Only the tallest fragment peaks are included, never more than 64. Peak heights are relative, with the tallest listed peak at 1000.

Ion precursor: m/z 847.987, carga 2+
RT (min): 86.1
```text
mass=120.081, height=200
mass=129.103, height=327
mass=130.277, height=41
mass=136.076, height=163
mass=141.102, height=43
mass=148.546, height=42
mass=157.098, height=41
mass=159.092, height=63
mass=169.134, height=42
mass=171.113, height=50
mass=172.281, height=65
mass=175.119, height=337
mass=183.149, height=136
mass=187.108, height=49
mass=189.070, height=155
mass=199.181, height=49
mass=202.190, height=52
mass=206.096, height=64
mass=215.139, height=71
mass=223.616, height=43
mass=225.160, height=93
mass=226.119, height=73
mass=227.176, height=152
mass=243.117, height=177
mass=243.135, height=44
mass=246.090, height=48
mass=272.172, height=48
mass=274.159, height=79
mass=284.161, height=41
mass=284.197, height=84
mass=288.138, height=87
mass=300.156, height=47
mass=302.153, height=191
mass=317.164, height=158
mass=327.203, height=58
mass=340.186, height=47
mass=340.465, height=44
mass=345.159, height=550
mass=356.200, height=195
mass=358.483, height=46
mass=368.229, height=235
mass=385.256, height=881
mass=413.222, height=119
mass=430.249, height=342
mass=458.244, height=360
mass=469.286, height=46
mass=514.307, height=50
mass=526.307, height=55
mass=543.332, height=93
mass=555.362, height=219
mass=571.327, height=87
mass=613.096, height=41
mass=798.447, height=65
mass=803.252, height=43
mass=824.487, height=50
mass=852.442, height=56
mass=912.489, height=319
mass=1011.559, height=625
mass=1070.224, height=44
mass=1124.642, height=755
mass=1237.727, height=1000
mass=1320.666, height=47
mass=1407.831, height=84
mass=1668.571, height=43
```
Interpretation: GVMGIIIVNNEGIPIR (firm)
PTMs: none
Molecular formula: C75H131N21O21S
Theoretical neutral mass: 1693.9549 Da
Share of listed intensity explained: 74%
Backbone bonds with an ion: 11 of 15
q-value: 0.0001
Order not shown by the fragments: G1-V2, I7-V8, G12-I13, P14-I15
Interpreted peaks:
175.12: y1
385.26: y3
555.36: y5
798.45: y7
912.49: y8
1124.64: y10
1237.73: y11
1407.83: y13
157.10: b2
288.14: b3
345.16: b4
458.24: b5
571.33: b6
1011.56: b10
368.23: y3-NH3
129.10: a2
317.16: a4
430.25: a5
543.33: a6
171.11: GI internal
189.07: MG internal
199.18: II-CO internal
227.18: II internal
284.20: GII internal
300.16: EGI internal
302.15: MGI internal
327.20: IVN internal

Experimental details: The enzyme used for digestion was trypsin. Which instrument? Q Exactive.